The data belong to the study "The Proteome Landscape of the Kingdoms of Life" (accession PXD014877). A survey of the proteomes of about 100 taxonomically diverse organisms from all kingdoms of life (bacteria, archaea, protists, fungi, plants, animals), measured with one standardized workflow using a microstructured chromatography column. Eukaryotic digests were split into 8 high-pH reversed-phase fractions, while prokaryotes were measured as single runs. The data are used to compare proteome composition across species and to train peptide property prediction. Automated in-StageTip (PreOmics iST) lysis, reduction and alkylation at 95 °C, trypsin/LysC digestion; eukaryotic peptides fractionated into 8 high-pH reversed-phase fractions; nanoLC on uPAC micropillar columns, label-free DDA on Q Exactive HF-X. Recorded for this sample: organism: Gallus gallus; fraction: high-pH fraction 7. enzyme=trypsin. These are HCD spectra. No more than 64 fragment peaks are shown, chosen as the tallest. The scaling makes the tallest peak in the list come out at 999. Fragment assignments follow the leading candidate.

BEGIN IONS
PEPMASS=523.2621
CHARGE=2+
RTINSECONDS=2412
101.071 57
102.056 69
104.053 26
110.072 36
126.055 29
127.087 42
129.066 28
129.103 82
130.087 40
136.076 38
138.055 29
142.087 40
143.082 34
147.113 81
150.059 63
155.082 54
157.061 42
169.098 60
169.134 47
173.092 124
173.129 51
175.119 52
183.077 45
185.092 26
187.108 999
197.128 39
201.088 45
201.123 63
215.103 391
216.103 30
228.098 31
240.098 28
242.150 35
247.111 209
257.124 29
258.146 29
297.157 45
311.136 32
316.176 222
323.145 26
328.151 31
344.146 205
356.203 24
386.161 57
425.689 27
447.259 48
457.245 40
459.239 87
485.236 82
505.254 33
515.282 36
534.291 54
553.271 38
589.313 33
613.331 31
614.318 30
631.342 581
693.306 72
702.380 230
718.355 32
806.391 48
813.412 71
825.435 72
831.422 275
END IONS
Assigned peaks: 147.113 y1 +K; 447.259 y4 +SNV; 534.291 y5 +S; 631.342 y6 +P; 316.176 y6++; 702.380 y7 +A; 831.422 y8 +E; 215.103 b2 +DV; 344.146 b3 +E; 129.103 y1-H2O; 130.087 y1-NH3; 613.331 y6-H2O; 614.318 y6-NH3; 813.412 y8-H2O; 187.108 a2; 169.098 AP internal; 173.092 EA-CO internal; 183.077 EA-H2O internal; 185.092 PS internal; 201.088 EA internal; 485.236 PSSNV internal; 102.056 imm(E)
Proposed peptide: DVEAPSSNVK
Posterior probability: 0.99
Alternatives: n/a
Theoretical neutral mass: 1044.5088 Da | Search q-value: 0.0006 | Order not fixed by the main ion series: D1-V2, S7-V9